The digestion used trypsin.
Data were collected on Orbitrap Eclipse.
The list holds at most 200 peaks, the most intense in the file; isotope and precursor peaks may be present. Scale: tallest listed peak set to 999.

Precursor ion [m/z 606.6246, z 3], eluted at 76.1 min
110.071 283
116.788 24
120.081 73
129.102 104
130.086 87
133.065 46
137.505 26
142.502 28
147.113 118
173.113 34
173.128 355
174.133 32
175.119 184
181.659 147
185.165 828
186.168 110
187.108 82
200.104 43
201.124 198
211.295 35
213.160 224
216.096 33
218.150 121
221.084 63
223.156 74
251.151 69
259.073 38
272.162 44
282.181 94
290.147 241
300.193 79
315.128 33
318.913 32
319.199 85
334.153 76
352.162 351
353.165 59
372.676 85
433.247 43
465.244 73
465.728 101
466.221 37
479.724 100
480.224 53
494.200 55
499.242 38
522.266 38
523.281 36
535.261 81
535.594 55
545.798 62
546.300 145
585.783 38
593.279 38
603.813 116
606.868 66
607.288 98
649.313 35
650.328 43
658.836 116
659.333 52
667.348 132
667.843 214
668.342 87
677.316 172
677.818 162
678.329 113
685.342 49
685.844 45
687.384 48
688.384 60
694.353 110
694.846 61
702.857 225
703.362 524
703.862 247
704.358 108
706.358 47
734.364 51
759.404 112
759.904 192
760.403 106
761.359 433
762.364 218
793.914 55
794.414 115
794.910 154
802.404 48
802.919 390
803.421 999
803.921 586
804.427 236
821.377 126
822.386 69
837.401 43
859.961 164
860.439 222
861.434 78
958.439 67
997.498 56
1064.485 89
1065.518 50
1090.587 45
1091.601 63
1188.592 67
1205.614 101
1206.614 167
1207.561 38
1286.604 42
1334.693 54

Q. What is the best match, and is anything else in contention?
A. DVHIGPSDHVGWLDDR
Probability correct: 99%

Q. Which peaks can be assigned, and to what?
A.
- 761.359: y6
- 352.162: b3
- 110.071: imm(H)
- 290.147: y2
- 860.439: y7
- 762.364: y6 M+1
- 175.119: y1
- 677.316: y12 2+
- 677.818: y12 2+ M+1
- 821.377: b8
- 479.724: b9 2+
- 372.676: y6-NH3 2+
- 187.108: a2
- 535.261: y14 3+
- 334.153: b3-H2O
- 465.244: b4
- 822.386: b8 M+1
- 958.439: b9
- 353.165: b3 M+1
- 997.498: y8
- 535.594: y14 3+ M+1
- 480.224: b9 2+ M+1
- 706.358: b7
- 499.242: y8 2+
- 522.266: b5
Likely also present: VLSLAQDTADRLTNTAK [z=3] - y1 147.113, b2 213.160, y2 218.150, b3 300.193, y3 319.199, y10 1090.587, y11 1205.614